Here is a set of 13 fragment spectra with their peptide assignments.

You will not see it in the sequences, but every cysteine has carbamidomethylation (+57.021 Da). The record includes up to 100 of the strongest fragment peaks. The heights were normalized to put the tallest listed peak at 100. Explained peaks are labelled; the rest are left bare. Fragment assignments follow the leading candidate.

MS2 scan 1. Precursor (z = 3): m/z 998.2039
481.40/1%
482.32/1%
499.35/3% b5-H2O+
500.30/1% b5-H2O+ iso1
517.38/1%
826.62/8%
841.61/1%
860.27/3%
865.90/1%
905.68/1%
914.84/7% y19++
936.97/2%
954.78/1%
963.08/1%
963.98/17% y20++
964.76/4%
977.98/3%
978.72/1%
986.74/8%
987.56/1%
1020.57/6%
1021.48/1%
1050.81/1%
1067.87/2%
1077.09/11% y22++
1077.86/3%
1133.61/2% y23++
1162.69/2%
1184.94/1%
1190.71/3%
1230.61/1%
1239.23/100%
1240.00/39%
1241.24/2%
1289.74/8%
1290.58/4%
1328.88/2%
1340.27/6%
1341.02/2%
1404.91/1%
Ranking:
1. ANETTPGGILLPVTSQTKPQGGEVVAVGSGK, probable
Matched intensity: 16%; Cleavages seen: 4 of 30

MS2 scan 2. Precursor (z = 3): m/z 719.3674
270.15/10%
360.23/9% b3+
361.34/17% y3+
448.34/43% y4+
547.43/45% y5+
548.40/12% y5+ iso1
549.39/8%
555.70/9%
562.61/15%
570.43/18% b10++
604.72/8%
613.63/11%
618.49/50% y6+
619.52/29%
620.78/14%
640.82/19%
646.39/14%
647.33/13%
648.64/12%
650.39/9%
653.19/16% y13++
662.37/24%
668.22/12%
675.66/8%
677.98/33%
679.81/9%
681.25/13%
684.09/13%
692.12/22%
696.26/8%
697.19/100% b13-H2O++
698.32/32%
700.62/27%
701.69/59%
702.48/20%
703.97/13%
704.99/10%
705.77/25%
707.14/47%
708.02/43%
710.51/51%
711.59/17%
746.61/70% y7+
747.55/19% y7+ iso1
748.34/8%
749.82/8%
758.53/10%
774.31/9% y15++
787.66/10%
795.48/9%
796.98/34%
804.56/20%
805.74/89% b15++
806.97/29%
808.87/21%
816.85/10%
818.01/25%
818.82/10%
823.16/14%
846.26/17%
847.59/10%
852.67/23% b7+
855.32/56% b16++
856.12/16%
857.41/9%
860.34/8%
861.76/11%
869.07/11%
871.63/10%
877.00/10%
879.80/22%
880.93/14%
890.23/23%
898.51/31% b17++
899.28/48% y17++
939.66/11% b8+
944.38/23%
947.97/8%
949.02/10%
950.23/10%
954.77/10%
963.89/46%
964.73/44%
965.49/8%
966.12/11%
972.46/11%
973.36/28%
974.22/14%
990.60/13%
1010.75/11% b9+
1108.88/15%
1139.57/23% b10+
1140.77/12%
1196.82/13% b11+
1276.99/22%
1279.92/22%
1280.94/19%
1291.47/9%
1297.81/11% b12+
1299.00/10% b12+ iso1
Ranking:
1. LVFYSLESAEGTIQAVSDAR, secure
Matched intensity: 35%; Cleavages seen: 13 of 19

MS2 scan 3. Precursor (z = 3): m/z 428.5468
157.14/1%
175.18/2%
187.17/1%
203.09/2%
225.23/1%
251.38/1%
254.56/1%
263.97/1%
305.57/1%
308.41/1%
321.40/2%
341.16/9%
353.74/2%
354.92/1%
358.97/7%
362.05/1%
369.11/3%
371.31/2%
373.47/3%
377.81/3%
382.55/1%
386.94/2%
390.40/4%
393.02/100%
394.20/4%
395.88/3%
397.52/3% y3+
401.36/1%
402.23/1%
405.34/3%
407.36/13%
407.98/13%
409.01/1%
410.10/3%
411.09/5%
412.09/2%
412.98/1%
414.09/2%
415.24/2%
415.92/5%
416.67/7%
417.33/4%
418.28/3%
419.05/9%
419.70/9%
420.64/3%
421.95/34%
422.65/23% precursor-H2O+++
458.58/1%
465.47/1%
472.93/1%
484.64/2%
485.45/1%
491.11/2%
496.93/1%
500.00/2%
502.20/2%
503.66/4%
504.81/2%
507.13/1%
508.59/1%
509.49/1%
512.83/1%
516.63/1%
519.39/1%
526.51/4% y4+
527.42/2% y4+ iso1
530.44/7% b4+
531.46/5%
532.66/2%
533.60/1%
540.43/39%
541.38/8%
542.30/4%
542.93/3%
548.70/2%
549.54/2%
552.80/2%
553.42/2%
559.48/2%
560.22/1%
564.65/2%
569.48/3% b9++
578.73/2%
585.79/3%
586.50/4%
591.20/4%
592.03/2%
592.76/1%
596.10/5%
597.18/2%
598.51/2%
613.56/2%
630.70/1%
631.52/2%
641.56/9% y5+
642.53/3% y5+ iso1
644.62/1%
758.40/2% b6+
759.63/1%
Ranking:
1. DREEIDEIHK, probable
Matched intensity: 12%; Cleavages seen: 5 of 9

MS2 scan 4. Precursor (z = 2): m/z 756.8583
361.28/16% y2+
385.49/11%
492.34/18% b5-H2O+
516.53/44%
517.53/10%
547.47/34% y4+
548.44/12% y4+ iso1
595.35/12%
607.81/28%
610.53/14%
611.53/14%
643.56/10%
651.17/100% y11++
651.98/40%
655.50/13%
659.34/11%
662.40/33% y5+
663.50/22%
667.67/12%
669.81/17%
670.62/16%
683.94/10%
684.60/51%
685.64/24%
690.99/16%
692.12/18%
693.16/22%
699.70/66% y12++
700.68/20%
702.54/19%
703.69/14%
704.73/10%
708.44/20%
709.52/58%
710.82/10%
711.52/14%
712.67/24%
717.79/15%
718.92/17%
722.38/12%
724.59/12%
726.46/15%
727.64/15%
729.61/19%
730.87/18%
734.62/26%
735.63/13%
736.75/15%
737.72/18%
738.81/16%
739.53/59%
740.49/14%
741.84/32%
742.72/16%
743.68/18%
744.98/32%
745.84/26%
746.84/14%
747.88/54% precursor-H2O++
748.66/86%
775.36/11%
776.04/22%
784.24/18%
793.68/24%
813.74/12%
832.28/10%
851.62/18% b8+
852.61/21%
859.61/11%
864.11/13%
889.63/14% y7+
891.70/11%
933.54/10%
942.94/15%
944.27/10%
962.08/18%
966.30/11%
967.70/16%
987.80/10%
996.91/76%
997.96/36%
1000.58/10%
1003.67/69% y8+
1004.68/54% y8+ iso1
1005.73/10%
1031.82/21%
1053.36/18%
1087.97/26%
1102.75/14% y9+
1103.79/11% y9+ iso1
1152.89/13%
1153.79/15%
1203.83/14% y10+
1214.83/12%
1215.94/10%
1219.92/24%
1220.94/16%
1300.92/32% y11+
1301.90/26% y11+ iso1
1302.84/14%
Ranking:
1. DPPTVNQVDGEWR, secure
Matched intensity: 26%; Cleavages seen: 9 of 12

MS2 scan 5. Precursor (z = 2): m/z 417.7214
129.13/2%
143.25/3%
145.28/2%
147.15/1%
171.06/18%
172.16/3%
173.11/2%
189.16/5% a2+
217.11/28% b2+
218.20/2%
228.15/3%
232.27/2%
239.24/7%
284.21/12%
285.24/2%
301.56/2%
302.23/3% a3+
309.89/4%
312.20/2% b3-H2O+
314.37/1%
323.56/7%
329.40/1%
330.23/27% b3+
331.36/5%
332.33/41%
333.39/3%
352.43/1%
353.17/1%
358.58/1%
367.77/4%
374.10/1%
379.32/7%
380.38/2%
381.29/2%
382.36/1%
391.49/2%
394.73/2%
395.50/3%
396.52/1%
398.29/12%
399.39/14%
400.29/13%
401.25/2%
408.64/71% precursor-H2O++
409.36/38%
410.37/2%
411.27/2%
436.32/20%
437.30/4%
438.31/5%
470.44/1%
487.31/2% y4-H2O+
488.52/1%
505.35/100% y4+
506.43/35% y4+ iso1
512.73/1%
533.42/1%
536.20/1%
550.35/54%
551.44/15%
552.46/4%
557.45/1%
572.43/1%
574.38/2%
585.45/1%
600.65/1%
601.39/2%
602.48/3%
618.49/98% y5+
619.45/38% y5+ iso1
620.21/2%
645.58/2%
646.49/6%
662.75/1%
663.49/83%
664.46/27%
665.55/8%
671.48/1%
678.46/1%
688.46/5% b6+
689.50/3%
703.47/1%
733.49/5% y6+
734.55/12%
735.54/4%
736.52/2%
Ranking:
1. TDLPFNK, secure
Matched intensity: 45%; Cleavages seen: 4 of 6

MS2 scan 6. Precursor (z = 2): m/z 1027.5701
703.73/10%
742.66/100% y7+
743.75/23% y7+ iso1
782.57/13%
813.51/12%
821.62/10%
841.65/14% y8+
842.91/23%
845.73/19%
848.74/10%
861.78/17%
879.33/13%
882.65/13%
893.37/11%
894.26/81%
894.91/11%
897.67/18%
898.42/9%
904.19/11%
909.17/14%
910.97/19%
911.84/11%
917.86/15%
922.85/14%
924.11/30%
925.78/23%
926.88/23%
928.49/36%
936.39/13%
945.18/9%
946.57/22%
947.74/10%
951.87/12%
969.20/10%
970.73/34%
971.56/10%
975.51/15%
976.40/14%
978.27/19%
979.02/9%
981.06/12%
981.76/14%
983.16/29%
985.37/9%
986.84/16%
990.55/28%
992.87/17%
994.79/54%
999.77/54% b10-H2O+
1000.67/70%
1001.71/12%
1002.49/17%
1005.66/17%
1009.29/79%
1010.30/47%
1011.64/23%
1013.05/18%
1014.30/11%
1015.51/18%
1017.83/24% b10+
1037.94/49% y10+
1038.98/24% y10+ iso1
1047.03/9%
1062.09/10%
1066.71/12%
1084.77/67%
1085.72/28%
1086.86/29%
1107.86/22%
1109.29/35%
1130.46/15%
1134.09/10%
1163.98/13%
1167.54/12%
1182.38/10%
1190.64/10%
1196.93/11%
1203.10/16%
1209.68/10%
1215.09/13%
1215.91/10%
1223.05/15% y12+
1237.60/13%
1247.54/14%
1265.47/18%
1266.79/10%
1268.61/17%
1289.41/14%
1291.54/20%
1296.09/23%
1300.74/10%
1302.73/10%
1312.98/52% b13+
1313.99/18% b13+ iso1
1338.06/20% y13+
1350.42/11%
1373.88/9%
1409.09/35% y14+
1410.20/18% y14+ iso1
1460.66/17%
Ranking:
1. FIQGTVADNAPVVPVSAQLK, probable
Matched intensity: 21%; Cleavages seen: 6 of 19

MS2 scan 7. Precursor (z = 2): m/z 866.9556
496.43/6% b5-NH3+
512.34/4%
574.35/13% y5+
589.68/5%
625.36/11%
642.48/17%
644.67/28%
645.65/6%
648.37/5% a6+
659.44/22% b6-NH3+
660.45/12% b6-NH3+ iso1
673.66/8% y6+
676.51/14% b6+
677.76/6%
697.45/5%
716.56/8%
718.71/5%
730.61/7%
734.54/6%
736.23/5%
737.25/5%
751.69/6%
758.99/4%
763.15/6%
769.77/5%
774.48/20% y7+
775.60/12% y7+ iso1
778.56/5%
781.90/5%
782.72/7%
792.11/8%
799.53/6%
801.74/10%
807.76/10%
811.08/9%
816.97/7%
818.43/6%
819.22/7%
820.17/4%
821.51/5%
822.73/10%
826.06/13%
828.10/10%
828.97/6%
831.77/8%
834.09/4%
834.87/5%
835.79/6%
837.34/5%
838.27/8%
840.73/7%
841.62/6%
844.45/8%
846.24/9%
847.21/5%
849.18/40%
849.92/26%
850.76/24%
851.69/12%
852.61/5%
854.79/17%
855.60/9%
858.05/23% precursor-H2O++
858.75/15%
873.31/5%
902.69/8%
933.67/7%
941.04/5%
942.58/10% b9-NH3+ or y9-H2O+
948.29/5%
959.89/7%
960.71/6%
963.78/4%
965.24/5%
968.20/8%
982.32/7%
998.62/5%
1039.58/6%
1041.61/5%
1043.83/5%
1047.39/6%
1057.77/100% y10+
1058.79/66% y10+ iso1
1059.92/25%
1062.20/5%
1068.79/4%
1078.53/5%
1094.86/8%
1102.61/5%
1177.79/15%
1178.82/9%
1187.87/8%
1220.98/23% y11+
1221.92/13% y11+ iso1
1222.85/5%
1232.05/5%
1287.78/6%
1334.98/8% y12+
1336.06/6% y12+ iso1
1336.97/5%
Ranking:
1. GNNLNYPSVTVTNLAR, secure
Matched intensity: 34%; Cleavages seen: 6 of 15

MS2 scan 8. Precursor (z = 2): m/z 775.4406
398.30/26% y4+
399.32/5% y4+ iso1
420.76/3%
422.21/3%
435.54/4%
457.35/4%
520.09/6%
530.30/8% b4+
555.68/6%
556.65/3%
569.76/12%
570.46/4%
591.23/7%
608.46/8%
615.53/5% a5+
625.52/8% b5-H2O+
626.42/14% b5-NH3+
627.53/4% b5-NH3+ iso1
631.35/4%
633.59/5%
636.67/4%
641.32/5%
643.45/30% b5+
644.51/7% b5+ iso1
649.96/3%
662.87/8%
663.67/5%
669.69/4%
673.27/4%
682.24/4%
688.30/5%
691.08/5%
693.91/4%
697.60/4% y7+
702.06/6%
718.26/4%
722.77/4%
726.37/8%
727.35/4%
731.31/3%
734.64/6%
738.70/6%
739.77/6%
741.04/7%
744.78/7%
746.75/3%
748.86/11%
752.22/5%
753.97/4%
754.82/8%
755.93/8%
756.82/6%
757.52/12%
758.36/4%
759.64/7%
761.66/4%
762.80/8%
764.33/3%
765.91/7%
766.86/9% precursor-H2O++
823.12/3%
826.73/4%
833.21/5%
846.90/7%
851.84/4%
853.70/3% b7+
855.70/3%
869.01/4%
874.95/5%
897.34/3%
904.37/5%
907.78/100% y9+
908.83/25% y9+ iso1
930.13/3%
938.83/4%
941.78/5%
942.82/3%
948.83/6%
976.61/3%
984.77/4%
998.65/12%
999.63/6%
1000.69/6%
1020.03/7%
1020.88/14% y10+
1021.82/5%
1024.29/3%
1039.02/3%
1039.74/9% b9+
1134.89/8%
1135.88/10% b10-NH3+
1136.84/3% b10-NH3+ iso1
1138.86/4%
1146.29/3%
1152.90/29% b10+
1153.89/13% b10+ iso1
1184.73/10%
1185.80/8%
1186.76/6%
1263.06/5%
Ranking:
1. WTNQIPISVLPPGK, secure
Matched intensity: 43%; Cleavages seen: 5 of 13

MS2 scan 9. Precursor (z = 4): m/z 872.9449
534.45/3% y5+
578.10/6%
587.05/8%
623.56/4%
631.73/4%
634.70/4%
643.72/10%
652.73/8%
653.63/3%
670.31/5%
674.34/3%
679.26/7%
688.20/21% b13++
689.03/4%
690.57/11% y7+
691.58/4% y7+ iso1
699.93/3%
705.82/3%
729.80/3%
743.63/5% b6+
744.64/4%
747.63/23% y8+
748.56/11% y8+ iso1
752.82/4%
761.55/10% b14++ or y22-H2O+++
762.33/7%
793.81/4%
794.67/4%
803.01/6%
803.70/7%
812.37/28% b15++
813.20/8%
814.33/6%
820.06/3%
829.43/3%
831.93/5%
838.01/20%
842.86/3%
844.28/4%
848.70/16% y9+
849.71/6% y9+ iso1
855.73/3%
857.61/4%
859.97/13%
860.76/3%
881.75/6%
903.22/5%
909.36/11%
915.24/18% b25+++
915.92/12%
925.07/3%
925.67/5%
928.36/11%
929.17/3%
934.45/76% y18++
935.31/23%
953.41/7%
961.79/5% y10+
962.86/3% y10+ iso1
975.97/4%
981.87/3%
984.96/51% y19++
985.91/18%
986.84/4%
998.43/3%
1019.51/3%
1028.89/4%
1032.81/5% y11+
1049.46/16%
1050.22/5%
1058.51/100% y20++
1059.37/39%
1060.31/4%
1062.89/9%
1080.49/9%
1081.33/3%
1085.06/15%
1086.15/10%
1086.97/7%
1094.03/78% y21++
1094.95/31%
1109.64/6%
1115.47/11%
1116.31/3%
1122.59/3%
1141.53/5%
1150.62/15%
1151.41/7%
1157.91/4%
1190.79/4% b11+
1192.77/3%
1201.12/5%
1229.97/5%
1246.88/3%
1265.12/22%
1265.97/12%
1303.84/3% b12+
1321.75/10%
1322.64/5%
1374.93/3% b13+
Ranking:
1. KWAELDTGSTTLAFTPLEQHETAITGGVQTASK, secure
Matched intensity: 46%; Cleavages seen: 12 of 32

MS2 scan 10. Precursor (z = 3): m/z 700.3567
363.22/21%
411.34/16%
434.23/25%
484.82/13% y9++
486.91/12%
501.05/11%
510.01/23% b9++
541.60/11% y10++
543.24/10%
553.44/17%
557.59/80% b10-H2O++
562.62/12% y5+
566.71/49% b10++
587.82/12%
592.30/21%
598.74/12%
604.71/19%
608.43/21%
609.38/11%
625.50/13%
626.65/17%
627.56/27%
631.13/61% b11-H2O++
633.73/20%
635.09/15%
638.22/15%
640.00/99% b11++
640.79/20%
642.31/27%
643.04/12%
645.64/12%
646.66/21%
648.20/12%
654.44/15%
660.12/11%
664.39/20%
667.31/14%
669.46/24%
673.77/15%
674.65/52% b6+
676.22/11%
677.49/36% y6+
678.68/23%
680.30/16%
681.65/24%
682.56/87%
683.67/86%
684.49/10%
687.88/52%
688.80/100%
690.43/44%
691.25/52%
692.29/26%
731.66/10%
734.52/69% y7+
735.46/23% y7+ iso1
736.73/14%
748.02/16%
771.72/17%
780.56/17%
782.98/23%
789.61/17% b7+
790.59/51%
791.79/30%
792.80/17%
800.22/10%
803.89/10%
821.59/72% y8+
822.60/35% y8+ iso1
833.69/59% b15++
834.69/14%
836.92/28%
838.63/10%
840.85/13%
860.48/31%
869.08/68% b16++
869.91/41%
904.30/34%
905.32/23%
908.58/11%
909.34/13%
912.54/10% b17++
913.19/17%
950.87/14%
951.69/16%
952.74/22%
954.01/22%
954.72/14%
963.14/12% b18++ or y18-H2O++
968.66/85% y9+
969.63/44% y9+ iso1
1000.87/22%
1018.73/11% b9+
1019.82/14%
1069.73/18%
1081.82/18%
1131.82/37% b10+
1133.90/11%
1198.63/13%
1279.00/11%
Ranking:
1. RGLLFSDQTLFSGDQASTR, secure
Matched intensity: 37%; Cleavages seen: 11 of 18

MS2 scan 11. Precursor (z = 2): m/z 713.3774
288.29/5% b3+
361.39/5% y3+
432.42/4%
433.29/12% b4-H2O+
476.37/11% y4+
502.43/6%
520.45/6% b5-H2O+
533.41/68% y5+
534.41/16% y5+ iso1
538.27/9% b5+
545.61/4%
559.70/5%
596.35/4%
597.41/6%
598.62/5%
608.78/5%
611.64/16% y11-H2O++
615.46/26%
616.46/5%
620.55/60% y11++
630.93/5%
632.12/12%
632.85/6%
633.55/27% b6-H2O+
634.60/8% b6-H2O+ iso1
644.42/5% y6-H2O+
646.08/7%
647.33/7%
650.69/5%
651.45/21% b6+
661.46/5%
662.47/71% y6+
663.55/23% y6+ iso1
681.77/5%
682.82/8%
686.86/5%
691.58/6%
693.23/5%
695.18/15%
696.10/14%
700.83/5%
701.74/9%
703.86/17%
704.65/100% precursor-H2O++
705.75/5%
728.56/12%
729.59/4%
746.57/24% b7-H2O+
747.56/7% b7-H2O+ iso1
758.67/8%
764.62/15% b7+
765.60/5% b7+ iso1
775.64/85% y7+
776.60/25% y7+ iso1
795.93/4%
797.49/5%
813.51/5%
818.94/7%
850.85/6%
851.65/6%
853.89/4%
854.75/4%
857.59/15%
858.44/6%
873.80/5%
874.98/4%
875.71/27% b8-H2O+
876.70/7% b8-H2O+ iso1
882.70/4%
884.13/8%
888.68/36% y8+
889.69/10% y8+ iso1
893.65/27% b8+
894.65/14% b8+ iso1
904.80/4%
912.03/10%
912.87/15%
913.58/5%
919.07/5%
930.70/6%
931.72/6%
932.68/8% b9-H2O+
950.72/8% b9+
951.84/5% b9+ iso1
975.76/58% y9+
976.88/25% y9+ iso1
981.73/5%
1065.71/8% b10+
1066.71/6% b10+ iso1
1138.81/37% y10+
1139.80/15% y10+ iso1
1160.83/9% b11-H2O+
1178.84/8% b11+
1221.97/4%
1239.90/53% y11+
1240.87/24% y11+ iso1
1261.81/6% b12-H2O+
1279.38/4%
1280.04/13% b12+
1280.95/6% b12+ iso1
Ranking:
1. SVTYSLIEGDLTK, secure
Matched intensity: 73%; Cleavages seen: 11 of 12

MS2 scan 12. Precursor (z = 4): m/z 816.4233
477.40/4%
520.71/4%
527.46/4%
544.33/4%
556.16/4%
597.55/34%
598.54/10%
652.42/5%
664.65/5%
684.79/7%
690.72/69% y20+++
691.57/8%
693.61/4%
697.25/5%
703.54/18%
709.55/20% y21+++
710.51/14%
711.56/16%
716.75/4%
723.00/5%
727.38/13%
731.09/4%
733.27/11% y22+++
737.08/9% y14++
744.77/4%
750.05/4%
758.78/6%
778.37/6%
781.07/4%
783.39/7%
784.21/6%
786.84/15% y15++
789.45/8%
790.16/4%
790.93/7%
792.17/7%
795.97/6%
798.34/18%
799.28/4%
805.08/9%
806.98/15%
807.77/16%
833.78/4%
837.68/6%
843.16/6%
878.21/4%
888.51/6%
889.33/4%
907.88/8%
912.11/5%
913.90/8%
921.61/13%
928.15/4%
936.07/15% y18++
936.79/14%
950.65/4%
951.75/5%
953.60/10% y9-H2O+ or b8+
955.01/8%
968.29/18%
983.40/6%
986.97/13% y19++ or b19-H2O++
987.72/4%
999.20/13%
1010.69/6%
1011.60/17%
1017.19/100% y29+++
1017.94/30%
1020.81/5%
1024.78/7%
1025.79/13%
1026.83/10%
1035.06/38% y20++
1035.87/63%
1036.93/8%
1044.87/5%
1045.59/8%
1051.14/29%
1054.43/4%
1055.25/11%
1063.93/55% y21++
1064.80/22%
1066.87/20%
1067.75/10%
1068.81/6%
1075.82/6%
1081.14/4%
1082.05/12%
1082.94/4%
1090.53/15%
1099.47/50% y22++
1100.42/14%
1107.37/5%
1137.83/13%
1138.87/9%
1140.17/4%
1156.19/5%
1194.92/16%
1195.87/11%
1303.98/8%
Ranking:
1. ITFYGHSFIAGPTGEIVAEADDKNEAVLVAK, secure
Matched intensity: 32%; Cleavages seen: 7 of 30

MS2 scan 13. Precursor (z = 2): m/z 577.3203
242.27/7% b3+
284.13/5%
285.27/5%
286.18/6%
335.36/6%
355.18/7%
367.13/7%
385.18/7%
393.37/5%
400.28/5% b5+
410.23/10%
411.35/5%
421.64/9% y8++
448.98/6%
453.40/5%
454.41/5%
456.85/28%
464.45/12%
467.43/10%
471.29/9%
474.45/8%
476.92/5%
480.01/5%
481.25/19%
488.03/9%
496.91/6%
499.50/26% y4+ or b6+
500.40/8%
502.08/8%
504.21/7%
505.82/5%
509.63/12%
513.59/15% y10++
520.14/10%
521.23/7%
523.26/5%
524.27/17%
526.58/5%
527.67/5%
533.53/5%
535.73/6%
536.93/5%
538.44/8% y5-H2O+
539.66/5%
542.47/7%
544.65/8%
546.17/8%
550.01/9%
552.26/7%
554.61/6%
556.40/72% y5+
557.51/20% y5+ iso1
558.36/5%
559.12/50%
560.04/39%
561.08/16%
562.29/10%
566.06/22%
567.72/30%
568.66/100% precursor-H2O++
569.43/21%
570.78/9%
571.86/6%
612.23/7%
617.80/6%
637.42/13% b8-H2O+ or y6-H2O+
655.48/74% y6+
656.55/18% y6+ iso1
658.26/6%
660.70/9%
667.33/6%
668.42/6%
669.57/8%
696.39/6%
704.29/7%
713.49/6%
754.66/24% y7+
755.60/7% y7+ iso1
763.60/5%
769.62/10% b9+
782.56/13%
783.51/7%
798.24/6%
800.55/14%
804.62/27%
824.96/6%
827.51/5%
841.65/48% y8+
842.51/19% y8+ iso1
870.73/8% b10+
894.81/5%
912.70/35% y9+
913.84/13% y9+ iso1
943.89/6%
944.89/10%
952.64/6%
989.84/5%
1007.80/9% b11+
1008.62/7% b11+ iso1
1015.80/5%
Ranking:
1. GAIASVVGNTHK, secure
Matched intensity: 42%; Cleavages seen: 9 of 11

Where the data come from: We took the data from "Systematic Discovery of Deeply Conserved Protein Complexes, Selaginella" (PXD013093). The sample is from Selaginella moellendorffii. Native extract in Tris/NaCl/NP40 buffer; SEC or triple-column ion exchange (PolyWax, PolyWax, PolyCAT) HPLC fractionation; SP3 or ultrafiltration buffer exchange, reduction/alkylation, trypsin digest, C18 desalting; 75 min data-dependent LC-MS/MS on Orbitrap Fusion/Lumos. For digestion, trypsin was used. Instrument = Orbitrap Fusion Lumos. Fragments were measured at unit resolution, so match them within 0.5 m/z.